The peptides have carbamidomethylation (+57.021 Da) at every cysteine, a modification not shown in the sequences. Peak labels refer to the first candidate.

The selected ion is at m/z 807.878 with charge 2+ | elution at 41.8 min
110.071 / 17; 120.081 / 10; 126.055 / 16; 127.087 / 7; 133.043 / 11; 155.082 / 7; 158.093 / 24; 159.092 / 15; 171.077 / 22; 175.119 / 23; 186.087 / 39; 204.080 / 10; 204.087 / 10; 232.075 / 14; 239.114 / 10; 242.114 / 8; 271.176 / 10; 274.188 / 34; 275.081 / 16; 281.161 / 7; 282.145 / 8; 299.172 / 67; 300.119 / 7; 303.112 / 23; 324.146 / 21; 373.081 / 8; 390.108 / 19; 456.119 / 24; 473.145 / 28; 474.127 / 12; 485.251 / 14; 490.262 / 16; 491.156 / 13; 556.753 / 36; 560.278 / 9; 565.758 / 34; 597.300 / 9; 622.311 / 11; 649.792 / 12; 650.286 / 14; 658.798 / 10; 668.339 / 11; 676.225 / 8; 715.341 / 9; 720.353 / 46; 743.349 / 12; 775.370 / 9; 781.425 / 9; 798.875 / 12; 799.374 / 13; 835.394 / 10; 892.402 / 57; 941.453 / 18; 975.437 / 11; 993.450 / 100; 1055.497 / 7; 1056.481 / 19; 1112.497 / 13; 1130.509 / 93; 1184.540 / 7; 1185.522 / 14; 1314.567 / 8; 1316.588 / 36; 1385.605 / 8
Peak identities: 175.12: y1 | 274.19: y2 | 490.26: y4 | 720.35: y6 | 892.40: y8 | 993.45: y9 | 1130.51: y10 | 565.76: y10^2 | 1316.59: y11 | 658.80: y11^2 | 715.34: y12^2 | 186.09: b2 | 299.17: b3 | 485.25: b4 | 622.31: b5 | 975.44: y9-18 | 1112.50: y10-18 | 556.75: y10-18^2 | 649.79: y11-18^2 | 650.29: y11-17^2 | 281.16: b3-18 | 282.15: b3-17 | 158.09: a2 | 271.18: a3 | 798.88: precursor-18^2 | 799.37: precursor-17^2 | 239.11: int(HT) | 324.15: int(WH) | 110.07: immonium H | 159.09: immonium W
Shortlist:
1. NALWHTGDTESQ[Deamidated]VR [confident, 98%]
Mods: deamidation on Q12
Monoisotopic mass: 1613.7434 Da
Intensity explained: 66%
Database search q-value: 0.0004
Measured neutral mass: 1613.741 Da
Stretches of unproven order: N1-A2, G7-D8, T9-E10, S11-Q12

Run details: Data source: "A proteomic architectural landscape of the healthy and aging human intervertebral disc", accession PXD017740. Organism(s): Homo sapiens. Spatial proteomics of human lumbar intervertebral discs from a young and an aged cadaver, sampling 11 locations (outer and inner annulus fibrosus, nucleus pulposus and transition zone) across three disc levels to build a reference proteome and describe age-related changes. Sample conditions: material: intervertebral disc; extract: 4M guanidine hydrochloride extract, tryptic peptides; fraction: high pH reversed-phase fraction 2. The peptides result from digestion with trypsin. Instrument = Orbitrap Fusion Lumos; fragmentation = HCD.